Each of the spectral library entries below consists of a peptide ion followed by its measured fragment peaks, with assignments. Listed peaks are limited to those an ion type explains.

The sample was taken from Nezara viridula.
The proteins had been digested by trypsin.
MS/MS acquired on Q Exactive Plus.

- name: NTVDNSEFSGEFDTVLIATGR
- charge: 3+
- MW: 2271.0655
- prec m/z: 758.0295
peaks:
> 175.119 ... 8 y1
> 198.087 ... 9 b2-H2O
> 216.097 ... 16 b2
> 232.140 ... 12 y2
> 297.155 ... 11 b3-H2O
> 333.188 ... 26 y3
> 404.225 ... 58 y4
> 517.309 ... 62 y5
> 630.393 ... 100 y6
> 729.461 ... 22 y7
> 830.511 ... 14 y8
> 945.533 ... 24 y9
> 1092.607 ... 13 y10
> 1180.479 ... 10 b11
> 1348.663 ... 17 y13-NH3
Confidence: very strong, 99%

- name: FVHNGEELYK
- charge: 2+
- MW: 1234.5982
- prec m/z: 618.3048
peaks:
> 86.097 ... 29 immonium L/I
> 110.071 ... 46 immonium H
> 120.081 ... 30 immonium F
> 129.102 ... 22 y1-H2O
> 130.086 ... 23 y1-NH3
> 136.076 ... 25 immonium Y
> 147.113 ... 33 y1
> 219.149 ... 33 a2
> 237.135 ... 3 VH internal
> 247.143 ... 4 b2
> 252.109 ... 5 HN internal
> 277.154 ... 13 LY internal
> 310.176 ... 24 y2
> 366.189 ... 5 b3-H2O
> 384.202 ... 26 b3
> 423.258 ... 5 y3
> 486.722 ... 4 y8-NH3(2+)
> 495.237 ... 100 y8(2+)
> 544.770 ... 9 y9(2+)
> 552.302 ... 4 y4
> 609.795 ... 5 parent-NH3(2+)
> 738.365 ... 17 y6
> 813.349 ... 17 b7
> 852.404 ... 41 y7
> 926.429 ... 9 b8
> 989.465 ... 25 y8
Confidence: very strong, 99%

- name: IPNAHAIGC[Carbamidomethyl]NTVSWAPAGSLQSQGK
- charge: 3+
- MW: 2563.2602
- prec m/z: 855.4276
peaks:
> 204.134 ... 2 y2
> 274.118 ... 6 SW internal
> 345.155 ... 5 SWA internal
> 419.224 ... 4 y4
> 486.759 ... 29 y10(2+)
> 491.237 ... 4 PNAHA internal
> 522.278 ... 5 y11(2+)
> 524.755 ... 2 b10(2+)
> 547.283 ... 4 y5
> 566.271 ... 10 b11-H2O(2+)
> 575.276 ... 7 b11(2+)
> 604.323 ... 8 b6
> 615.806 ... 3 b12-H2O(2+)
> 624.812 ... 2 b12(2+)
> 659.324 ... 9 b13-H2O(2+)
> 668.327 ... 3 b13(2+)
> 717.405 ... 8 b7
> 730.366 ... 3 y7-NH3
> 752.362 ... 4 b14-H2O(2+)
> 787.884 ... 5 b15-H2O(2+)
> 804.421 ... 11 y8
> 875.461 ... 8 y9
> 954.493 ... 4 y10-H2O
> 972.510 ... 100 y10
> 1043.547 ... 17 y11
> 1048.495 ... 3 b10
> 1131.536 ... 3 b11-H2O
> 1149.537 ... 3 b11
> 1229.621 ... 6 y12
> 1230.631 ... 7 y12+i
> 1248.614 ... 6 b12
> 1316.658 ... 12 y13
> 1317.644 ... 14 b13-H2O
> 1335.650 ... 5 b13
> 1592.760 ... 8 b15
Confidence: very strong, 99%

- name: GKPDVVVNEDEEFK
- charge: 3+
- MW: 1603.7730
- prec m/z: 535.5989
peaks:
> 120.081 ... 22 immonium F
> 129.102 ... 100 y1-H2O
> 130.086 ... 19 y1-NH3
> 147.113 ... 29 y1
> 169.097 ... 6 b2-NH3
> 186.124 ... 23 b2
> 294.180 ... 45 y2
> 312.155 ... 55 PDV internal
> 374.118 ... 7 EDE internal
> 411.223 ... 40 PDVV internal
> 480.244 ... 21 b5-NH3
> 497.271 ... 63 b5
> 552.267 ... 20 y4
> 579.314 ... 18 b6-NH3
> 596.341 ... 93 b6
> 667.294 ... 47 y5
> 695.405 ... 19 b7
> 796.341 ... 34 y6
> 893.358 ... 30 y7-NH3
> 910.377 ... 71 y7
> 992.421 ... 17 y8-NH3
> 1009.445 ... 9 y8
Confidence: very strong, 99%

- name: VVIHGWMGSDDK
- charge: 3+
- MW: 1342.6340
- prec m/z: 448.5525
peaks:
> 104.053 ... 26 immonium M
> 110.071 ... 86 immonium H
> 129.102 ... 59 y1-H2O
> 130.086 ... 24 y1-NH3
> 147.112 ... 46 y1
> 171.149 ... 87 a2
> 195.088 ... 7 HG internal
> 199.144 ... 21 b2
> 223.154 ... 17 IH-CO internal
> 244.128 ... 5 y2-H2O
> 251.150 ... 39 IH internal
> 262.139 ... 55 y2
> 308.172 ... 12 IHG internal
> 350.217 ... 18 VIH internal
> 377.164 ... 6 y3
> 507.706 ... 12 y9-H2O(2+)
> 516.713 ... 100 y9(2+)
> 521.220 ... 59 y5
> 573.257 ... 30 y10(2+)
> 622.788 ... 14 y11(2+)
> 623.289 ... 14 y11(2+)+i
> 652.257 ... 26 y6
> 692.385 ... 13 b6
> 838.340 ... 6 y7
> 895.358 ... 70 y8
Confidence: very strong, 99%

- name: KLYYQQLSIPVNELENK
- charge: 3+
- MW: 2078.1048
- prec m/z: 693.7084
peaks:
> 147.112 ... 8 y1
> 169.133 ... 22 PV-CO internal
> 173.128 ... 22 LS-CO internal
> 197.128 ... 9 PV internal
> 201.123 ... 10 LS internal
> 244.092 ... 6 NE internal
> 261.155 ... 8 y2
> 292.128 ... 3 YQ internal
> 311.171 ... 10 PVN internal
> 329.181 ... 2 QLS internal
> 348.688 ... 3 b5(2+)
> 357.175 ... 3 NEL internal
> 372.184 ... 2 y3-H2O
> 405.248 ... 3 b3
> 412.717 ... 6 b6(2+)
> 420.186 ... 3 YQQ internal
> 440.214 ... 10 LYY internal
> 455.189 ... 2 YYQ internal
> 471.748 ... 49 y8(2+)
> 503.281 ... 7 y4
> 503.771 ... 3 b8-H2O(2+)
> 512.776 ... 3 b8(2+)
> 553.295 ... 6 PVNEL internal
> 568.312 ... 7 b4
> 609.323 ... 6 b10-NH3(2+)
> 632.323 ... 3 y5
> 679.342 ... 3 b5-NH3
> 682.344 ... 9 PVNELE internal
> 696.360 ... 9 b5
> 746.366 ... 34 y6
> 824.430 ... 16 b6
> 827.428 ... 6 y7-H2O
> 845.430 ... 12 y7
> 925.467 ... 8 y8-NH3
> 937.513 ... 8 b7
> 942.487 ... 100 y8
> 1006.531 ... 23 b8-H2O
> 1024.548 ... 18 b8
> 1055.563 ... 6 y9
> 1119.623 ... 3 b9-H2O
> 1120.602 ... 3 b9-NH3
> 1137.627 ... 11 b9
> 1142.605 ... 8 y10
Confidence: very strong, 99%